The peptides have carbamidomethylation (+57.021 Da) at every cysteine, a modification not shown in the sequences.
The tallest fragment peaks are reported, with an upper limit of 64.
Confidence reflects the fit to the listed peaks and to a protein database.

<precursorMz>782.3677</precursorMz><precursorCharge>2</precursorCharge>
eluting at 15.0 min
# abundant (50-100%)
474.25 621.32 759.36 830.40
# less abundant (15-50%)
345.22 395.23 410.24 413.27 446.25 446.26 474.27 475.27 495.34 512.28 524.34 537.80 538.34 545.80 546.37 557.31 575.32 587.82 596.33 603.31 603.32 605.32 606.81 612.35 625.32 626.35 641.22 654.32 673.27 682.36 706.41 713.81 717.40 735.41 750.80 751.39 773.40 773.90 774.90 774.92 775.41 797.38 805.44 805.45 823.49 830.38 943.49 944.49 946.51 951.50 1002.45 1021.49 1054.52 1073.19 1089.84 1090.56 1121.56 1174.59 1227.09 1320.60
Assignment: SGDLTFLASDSGEHK
How sure: very high, 99%
Share of listed intensity explained: 38% | Cleavages seen: 7 of 14 | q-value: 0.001 | Protein: Protein ERP1 (ERP1, Q05359) | Measured neutral mass: 1562.721 Da | Cleavage: one end was not made by the enzyme | Residues whose order the peaks leave open: S1-L4, S9-D10, S11-G12, E13-K15
Peak annotations: 345.22 (a4) | 395.23 (y3-H2O) | 413.27 (y3) | 446.26 (a5) | 474.25 (b5) | 545.80 (y10²⁺) | 557.31 (y5) | 596.33 (y11²⁺) | 603.31 (b6-H2O) | 621.32 (b6) | 654.32 (y6-H2O) | 759.36 (y7) | 773.40 (p-H2O²⁺) | 805.45 (b8) | 830.40 (y8) | 943.49 (y9) | 944.49 (y9 M+1) | 1090.56 (y10) | 1174.59 (y11-NH3)

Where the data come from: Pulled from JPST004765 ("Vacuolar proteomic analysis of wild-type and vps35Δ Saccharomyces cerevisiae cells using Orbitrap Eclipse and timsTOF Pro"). The sample was obtained from Saccharomyces cerevisiae. Recorded for this sample: strain: BY4741; material: isolated vacuoles; genotype: vps35 deletion; time: stationary phase. The enzyme used for digestion was trypsin. Fragments were measured at unit resolution, so match them within 0.5 m/z.